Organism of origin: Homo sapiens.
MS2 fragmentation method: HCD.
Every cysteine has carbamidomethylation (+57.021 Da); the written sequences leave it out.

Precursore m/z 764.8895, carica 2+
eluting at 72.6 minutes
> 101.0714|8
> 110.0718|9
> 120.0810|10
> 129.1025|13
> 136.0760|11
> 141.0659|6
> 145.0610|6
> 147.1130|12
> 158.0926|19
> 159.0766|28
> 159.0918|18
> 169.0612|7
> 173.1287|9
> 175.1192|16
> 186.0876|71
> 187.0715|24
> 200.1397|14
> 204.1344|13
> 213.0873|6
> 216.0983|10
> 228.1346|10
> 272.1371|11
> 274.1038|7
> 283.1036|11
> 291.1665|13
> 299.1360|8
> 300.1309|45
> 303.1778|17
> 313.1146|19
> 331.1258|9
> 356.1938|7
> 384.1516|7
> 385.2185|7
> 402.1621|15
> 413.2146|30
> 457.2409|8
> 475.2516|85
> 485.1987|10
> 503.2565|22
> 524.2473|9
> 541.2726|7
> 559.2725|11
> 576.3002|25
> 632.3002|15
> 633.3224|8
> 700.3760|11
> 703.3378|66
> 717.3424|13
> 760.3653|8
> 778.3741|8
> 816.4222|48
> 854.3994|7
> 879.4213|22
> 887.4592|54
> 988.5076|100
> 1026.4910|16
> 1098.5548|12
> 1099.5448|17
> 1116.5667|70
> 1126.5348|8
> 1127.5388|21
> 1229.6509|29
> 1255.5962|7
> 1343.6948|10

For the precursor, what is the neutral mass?
Neutral mass = 2 × (m/z − 1.00728) = 1527.764 Da.

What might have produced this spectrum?
NANLQTAIAEAEQR, probability 99%

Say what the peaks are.
ion	m/z
imm(Q)	101.0714
a2	158.0926
b2-NH3	169.0612
y1	175.1192
b2	186.0876
NL-CO internal	200.1397
NL internal	228.1346
a3	272.1371
b3-NH3	283.1036
b3	300.1309
y2	303.1778
NLQ internal	356.1938
a4	385.2185
b4	413.2146
NLQT internal	457.2409
y4	503.2565
b5-NH3	524.2473
b5	541.2726
y5	632.3002
y6	703.3378
y7	816.4222
y8	887.4592
y9	988.5076
y10-H2O	1098.5548
y10-NH3	1099.5448
y10	1116.5667
y11	1229.6509
y12	1343.6948

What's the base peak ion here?
m/z 988.5076 = y9; the last 9 residues (TAIAEAEQR), charge 1+.

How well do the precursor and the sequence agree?
By calculation the m/z is 764.8893, which means an error of +0.2 ppm.

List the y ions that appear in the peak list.
y1, y2, y4, y5, y6, y7, y8, y9, y10, y11 and y12.